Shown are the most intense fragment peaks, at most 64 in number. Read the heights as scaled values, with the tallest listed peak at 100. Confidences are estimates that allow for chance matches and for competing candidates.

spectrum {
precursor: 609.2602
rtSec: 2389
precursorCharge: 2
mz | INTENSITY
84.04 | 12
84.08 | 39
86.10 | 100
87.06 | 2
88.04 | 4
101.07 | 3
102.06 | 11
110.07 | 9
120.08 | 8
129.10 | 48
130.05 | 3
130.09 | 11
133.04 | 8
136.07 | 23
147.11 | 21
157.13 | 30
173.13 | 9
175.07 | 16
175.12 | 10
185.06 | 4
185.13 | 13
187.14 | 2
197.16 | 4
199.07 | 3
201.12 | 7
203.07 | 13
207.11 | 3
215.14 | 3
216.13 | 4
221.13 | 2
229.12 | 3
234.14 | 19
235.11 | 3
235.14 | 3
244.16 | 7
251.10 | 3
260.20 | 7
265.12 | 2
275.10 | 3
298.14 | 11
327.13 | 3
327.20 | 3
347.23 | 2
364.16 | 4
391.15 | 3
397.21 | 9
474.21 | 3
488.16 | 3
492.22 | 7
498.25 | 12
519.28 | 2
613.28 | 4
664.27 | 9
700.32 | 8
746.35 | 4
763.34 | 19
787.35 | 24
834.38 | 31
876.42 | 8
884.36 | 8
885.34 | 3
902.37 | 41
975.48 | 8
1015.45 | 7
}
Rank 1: DSIDSSDTYSK
Confidence in the match: high, 99%
Next best: n/a
Chemical formula: C49H76N12O24
Monoisotopic mass: 1216.5095 Da
Mass error: -3.0 ppm
Bond coverage: 9 of 10
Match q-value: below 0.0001
Source protein: DUF7789 domain-containing protein (MEDL_66218, A0A8S3VAJ5)
Organism: Mytilus edulis
Stretches of unproven order: D1-S2
Identified fragments: imm(K-17) (84.08) | imm(L/I) (86.10) | a1 (88.04) | y1-18 (129.10) | y1-17 (130.09) | imm(Y) (136.07) | y1 (147.11) | internal SI-28 (173.13) | a2 (175.07) | b2-18 (185.06) | internal SI (201.12) | b2 (203.07) | y2-18 (216.13) | internal ID (229.12) | y2 (234.14) | internal YS (251.10) | internal TY (265.12) | b3-18 (298.14) | internal SSDT (391.15) | y3 (397.21) | y4 (498.25) | y5 (613.28) | y6 (700.32) | y7 (787.35) | y8-18 (884.36) | y8-17 (885.34) | y8 (902.37) | y9 (1015.45)
Probably co-isolated: KLVIVGDGAC[+57.0215]GK (2+, m/z 608.84): y3 (364.16) | y5 (492.22) | y7 (664.27) | y8 (763.34) | y9 (876.42)

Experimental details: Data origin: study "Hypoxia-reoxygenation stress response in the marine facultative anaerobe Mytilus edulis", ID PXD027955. The material is from Mytilus edulis. The sample was digested using trypsin. Spectra were acquired on Q Exactive.